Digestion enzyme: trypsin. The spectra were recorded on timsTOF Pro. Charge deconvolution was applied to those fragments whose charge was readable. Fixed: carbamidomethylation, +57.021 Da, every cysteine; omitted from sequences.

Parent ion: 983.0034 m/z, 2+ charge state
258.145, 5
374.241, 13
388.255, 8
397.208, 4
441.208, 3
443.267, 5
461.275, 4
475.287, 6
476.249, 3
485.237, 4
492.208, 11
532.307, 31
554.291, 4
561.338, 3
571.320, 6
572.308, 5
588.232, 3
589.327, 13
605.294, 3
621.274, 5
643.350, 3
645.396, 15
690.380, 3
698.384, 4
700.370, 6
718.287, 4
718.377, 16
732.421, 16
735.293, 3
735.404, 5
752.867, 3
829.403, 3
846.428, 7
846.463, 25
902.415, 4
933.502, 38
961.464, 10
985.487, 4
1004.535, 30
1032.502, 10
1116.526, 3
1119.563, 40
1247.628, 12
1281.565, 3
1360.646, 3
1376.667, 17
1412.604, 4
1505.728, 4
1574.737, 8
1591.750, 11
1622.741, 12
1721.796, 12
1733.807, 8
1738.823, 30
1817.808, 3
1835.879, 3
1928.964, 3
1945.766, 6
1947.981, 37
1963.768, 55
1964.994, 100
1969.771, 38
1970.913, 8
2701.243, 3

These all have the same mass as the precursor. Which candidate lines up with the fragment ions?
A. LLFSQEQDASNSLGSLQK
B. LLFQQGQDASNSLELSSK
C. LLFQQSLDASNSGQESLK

Candidate A, LLFSQEQDASNSLGSLQK. b and y ions with a match: 21 for A, 3 for B and 3 for C.

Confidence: 99%
Fragment assignments: 1964.994 = prec; 1119.563 = y11; 933.502 = y9; 532.307 = y5; 1738.823 = y16; 1004.535 = y10; 846.463 = y8; 1376.667 = y13; 732.421 = y7; 718.377 = b6; 645.396 = y6; 374.241 = b3; 589.327 = b5; 1247.628 = y12; 1721.796 = y16-NH3; 1591.750 = y15; 492.208 = FSQE internal; 1032.502 = b9; 961.464 = b8; 388.255 = y3; 1574.737 = y15-NH3; 846.428 = b7; 571.320 = b5-H2O; 700.370 = b6-H2O; 475.287 = y4; 258.145 = y2-NH3; 572.308 = b5-NH3; 443.267 = b4-H2O; 461.275 = b4; 690.380 = a6; 752.867 = y14++; 829.403 = b7-NH3; 561.338 = a5; 476.249 = LFSQ internal